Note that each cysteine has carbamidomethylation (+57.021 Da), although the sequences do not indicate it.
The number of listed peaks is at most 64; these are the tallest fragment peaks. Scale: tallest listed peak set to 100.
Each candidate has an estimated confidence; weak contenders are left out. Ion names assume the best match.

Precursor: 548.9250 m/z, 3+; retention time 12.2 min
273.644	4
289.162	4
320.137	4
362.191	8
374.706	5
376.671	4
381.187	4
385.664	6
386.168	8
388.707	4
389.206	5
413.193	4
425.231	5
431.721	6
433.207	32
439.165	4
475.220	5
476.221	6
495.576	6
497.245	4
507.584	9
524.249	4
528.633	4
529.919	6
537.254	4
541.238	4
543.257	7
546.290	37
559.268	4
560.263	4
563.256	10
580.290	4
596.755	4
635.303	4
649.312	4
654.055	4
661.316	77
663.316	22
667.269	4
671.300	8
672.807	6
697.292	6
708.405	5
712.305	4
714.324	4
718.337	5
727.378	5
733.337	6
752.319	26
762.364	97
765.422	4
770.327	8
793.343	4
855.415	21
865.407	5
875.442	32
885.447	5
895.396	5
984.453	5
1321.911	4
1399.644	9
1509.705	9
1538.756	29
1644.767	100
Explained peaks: y4(2+) = 273.644, b6(2+) = 385.664, y3 = 433.207, b9-18(2+) = 541.238, parent-17(3+) = 543.257, y4 = 546.290, y5 = 661.316, b11(2+) = 671.300, b6-18 = 752.319, y6 = 762.364, b6 = 770.327, b7-18 = 865.407, y7 = 875.442, b8 = 984.453, parent = 1644.767
Peptide candidates:
#1 [Carbamyl]-NKHEAM[Oxidation]ITDLEER (confidence 30%)
Precursor neutral mass: 1643.753 Da

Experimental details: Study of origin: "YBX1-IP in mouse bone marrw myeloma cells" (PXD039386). The sample is from Mus musculus. Sample conditions: material: bone marrow myeloma cells; treatment: immunoprecipitation with anti-YBX1 antibody; extract: YBX1 immunoprecipitate, in-gel trypsin digest. Digestion protease: trypsin. The mass spectrometer used was Q Exactive HF, with CID as the fragmentation method.